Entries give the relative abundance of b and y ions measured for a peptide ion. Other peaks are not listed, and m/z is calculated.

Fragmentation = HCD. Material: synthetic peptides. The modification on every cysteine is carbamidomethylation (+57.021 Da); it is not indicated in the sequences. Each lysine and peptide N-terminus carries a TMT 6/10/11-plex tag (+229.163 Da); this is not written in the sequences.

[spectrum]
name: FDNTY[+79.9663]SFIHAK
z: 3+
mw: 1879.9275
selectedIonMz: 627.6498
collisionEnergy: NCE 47
# Ion m/z	height	Annotation
292.690	24	y3^2
376.276	61	y1
377.239	14	b1
447.313	100	y2
492.266	45	b2
584.372	30	y3
606.308	27	b3
697.456	4	y4
707.356	24	b4
844.524	1	y5
950.386	5	b5
1037.418	5	b6
1184.486	1	b7

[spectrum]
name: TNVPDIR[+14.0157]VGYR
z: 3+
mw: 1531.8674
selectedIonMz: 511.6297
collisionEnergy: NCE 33
# Ion m/z	height	Annotation
175.119	2	y1
331.218	1	b1
389.240	100	y6^2
445.261	3	b2
494.272	2	y4
544.329	5	b3
679.885	1	b10^2
756.409	29	b5

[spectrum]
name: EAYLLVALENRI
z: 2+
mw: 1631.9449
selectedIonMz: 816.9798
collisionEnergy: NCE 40
# Ion m/z	height	Annotation
288.203	6	y2
359.213	69	b1
402.246	73	y3
430.250	67	b2
531.289	13	y4
593.313	82	b3
644.373	8	y5
706.397	100	b4
715.410	15	y6
751.432	9	b11^2
814.478	28	y7
819.481	100	b5
918.550	42	b6
927.562	33	y8
989.587	30	b7
1040.646	19	y9
1102.671	7	b8
1203.710	13	y10

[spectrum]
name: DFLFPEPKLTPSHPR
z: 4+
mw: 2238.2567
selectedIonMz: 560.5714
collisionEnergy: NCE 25
# Ion m/z	height	Annotation
175.119	1	y1
272.172	2	y2
297.161	8	y5^2
345.197	2	b1
347.685	2	y6^2
409.231	1	y3
421.257	11	y9^3
464.272	2	y10^3
492.266	19	b2
496.263	3	y4
496.623	26	y11^3
545.645	5	y12^3
582.856	2	y8^2
593.315	56	y5
605.350	99	b3
631.383	100	y9^2
694.363	7	y6
695.904	11	y10^2
716.916	4	b8^2
744.430	89	y11^2
752.418	89	b4
773.458	2	b9^2
807.447	3	y7
817.964	3	y12^2
823.982	4	b10^2
874.506	1	y13^2
978.513	8	b6

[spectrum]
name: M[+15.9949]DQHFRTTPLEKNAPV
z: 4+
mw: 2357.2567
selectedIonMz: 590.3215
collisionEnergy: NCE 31
# Ion m/z	height	Annotation
215.139	57	y2
286.176	3	y3
421.543	2	b8^3
491.589	2	b10^3
492.233	4	b2
534.603	3	b11^3
631.811	4	b8^2
653.689	20	b12^3
691.703	39	b13^3
715.382	100	b14^3
736.880	3	b10^2
757.477	1	y5
801.401	2	b11^2
886.520	1	y6

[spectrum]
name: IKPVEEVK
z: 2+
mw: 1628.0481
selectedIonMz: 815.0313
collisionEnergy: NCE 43
# Ion m/z	height	Annotation
343.254	79	b1
376.276	89	y1
448.820	3	b4^2
475.344	51	y2
513.342	5	b5^2
577.863	11	b6^2
604.387	31	y3
643.908	8	y7^2
700.512	100	b2
733.429	25	y4
797.565	7	b3
832.498	9	y5
896.633	12	b4
929.551	81	y6
1025.676	21	b5
1154.719	22	b6
1253.787	8	b7
1286.808	10	y7

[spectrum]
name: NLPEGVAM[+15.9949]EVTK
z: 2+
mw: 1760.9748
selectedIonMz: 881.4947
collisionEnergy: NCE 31
# Ion m/z	height	Annotation
344.213	45	b1
376.276	25	y1
457.297	100	b2
477.323	21	y2
576.392	13	y3
653.350	13	y10^2
683.393	21	b4
705.434	8	y4
709.892	5	y11^2
740.414	6	b5
839.482	19	b6
852.470	6	y5
910.520	12	b7
923.507	13	y6
1079.597	11	y8
1186.598	6	b9
1285.666	5	b10
1305.692	54	y10
1386.714	6	b11
1418.776	6	y11

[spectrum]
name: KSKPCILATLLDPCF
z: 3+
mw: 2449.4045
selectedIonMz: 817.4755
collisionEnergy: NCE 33
# Ion m/z	height	Annotation
166.086	2	y1
326.117	22	y2
423.170	51	y3
516.363	4	b3^2
538.197	7	y4
587.428	1	b1
644.904	2	b5^2
701.446	8	b6^2
757.988	16	b7^2
793.507	19	b8^2
844.031	35	b9^2
900.573	25	b10^2
957.115	17	b11^2
1014.628	100	b12^2
1031.718	2	b3

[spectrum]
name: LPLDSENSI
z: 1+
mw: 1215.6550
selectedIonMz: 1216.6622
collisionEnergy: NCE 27
# Ion m/z	height	Annotation
343.254	66	b1
440.307	5	b2
553.391	16	b3
668.418	97	b4
755.450	14	b5
874.415	100	y8
884.493	26	b6
998.536	20	b7
1085.568	20	b8

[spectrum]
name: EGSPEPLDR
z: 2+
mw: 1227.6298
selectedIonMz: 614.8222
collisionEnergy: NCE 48
# Ion m/z	height	Annotation
175.119	100	y1
290.146	8	y2
359.213	21	b1
403.230	2	y3
416.234	18	b2
500.283	45	y4
503.266	53	b3
600.319	3	b4
726.378	5	y6
729.362	28	b5
813.410	1	y7
826.414	1	b6
870.432	7	y8